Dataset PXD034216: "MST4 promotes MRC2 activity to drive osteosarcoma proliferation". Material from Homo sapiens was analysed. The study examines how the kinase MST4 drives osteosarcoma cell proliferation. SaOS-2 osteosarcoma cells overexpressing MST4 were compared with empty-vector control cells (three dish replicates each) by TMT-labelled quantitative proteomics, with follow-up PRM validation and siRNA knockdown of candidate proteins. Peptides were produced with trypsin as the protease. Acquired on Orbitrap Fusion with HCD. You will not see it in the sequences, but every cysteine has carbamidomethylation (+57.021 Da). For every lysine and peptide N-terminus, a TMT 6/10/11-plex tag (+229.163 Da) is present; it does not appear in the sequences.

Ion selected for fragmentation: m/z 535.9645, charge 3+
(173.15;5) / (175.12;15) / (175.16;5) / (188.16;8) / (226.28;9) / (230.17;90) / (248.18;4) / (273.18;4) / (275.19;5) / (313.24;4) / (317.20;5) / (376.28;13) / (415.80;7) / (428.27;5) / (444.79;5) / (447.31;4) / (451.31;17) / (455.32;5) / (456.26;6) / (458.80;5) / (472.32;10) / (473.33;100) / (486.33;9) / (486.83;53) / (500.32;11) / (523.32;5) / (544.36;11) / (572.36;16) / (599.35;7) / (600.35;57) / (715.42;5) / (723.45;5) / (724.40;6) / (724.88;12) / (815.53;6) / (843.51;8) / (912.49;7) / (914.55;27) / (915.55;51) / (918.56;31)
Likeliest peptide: SLKEEEQER - highly likely, 90%
Modifications: only the fixed ones
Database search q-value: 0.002
Species: Homo sapiens
Observed mass: 1604.872 Da
Order not fixed by the main ion series: L2-E4, E6-E8
Peak assignments: 175.12 -> y1; 230.17 -> tag ion; 317.20 -> b1; 458.80 -> b4++; 523.32 -> b5++